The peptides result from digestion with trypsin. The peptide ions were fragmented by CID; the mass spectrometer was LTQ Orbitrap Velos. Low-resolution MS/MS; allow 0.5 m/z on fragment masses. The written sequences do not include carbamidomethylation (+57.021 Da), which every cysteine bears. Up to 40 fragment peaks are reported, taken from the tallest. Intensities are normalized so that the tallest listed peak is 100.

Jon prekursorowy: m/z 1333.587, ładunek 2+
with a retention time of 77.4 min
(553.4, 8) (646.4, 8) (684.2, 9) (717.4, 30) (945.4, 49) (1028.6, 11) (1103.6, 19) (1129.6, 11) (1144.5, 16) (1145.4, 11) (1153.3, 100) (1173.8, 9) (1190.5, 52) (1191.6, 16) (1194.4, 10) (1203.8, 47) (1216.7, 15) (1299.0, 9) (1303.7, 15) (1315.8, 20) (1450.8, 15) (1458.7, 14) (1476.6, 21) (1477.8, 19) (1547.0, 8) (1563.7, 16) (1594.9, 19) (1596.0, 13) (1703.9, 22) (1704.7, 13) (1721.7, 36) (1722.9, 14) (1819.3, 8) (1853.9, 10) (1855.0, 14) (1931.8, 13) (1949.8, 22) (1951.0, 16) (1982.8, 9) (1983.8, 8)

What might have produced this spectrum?
METPPQEQMGSFISGTPMPTQDEK (99%)

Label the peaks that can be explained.
- y6, 717.4
- y8, 945.4
- y10, 1103.6
- y11, 1190.5
- y12, 1303.7
- y13, 1450.8
- y15, 1594.9
- y17, 1853.9
- y18, 1982.8
- y21²⁺, 1153.3
- y22²⁺, 1203.8
- b6, 684.2
- b10, 1129.6
- b11, 1216.7
- b13, 1476.6
- b14, 1563.7
- b16, 1721.7
- b18, 1949.8
- y9-H2O, 1028.6
- b13-H2O, 1458.7
- b14-NH3, 1547.0
- b16-H2O, 1703.9
- b18-H2O, 1931.8
- y11 iso1, 1191.6
- b13 iso1, 1477.8
- y15 iso1, 1596.0
- b16-H2O iso1, 1704.7
- y18 iso1, 1983.8

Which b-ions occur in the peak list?
b6, b10, b11, b13, b14, b16 and b18.

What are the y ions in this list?
y6, y8, y10, y11, y12, y13, y15, y17, y18, y21 and y22.